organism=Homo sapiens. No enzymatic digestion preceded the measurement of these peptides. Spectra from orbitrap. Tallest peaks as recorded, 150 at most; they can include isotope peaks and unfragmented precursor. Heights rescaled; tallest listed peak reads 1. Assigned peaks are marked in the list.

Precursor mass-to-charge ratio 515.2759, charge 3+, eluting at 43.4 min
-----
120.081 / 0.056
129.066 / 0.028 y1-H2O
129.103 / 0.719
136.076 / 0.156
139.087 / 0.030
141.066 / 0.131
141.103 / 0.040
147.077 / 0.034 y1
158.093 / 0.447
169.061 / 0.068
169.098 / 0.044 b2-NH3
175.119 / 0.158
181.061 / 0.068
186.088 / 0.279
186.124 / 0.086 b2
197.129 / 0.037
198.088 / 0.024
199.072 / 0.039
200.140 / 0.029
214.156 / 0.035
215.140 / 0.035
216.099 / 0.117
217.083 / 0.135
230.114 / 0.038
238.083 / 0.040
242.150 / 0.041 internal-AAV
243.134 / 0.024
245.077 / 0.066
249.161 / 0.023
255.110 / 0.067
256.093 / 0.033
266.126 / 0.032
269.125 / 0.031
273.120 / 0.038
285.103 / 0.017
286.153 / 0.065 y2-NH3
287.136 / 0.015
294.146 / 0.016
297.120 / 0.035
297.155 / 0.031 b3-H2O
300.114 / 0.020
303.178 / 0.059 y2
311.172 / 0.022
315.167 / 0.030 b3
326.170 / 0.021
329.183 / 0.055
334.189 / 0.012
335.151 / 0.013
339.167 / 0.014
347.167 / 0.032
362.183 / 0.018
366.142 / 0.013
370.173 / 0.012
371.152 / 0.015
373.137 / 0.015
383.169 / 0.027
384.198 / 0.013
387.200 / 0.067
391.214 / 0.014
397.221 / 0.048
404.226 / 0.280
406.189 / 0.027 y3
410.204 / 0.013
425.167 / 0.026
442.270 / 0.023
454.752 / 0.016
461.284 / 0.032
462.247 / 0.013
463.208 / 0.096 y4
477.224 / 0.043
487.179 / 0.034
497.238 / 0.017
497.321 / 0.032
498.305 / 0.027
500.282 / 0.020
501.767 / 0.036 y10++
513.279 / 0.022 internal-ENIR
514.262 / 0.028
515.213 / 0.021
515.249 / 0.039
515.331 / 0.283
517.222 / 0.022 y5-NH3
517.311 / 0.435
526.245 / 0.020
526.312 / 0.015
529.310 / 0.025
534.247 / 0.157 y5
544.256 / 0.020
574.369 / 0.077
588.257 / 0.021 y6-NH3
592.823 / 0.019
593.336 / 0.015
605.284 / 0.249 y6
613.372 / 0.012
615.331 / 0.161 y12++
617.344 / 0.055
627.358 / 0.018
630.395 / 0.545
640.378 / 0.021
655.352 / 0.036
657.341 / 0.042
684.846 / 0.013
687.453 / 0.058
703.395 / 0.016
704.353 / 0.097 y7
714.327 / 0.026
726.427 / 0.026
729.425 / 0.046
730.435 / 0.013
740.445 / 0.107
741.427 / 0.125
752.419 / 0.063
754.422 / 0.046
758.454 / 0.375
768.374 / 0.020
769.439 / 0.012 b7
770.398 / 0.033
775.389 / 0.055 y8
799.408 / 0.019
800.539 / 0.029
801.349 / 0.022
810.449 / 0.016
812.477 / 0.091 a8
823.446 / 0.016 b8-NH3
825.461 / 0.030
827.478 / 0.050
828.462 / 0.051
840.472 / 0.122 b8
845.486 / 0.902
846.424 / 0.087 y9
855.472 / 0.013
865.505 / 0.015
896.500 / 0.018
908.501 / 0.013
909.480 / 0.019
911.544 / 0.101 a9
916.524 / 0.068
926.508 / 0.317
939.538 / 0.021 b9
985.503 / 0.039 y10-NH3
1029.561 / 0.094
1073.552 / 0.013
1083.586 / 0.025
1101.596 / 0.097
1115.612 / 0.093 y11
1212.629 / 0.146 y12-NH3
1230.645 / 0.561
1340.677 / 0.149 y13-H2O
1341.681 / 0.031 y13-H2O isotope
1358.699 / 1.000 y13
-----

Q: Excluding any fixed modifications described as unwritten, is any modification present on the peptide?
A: Nope.

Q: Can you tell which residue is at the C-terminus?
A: Q = glutamine.

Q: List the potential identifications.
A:
1) GKENIRAAVAAGCRQ (confident)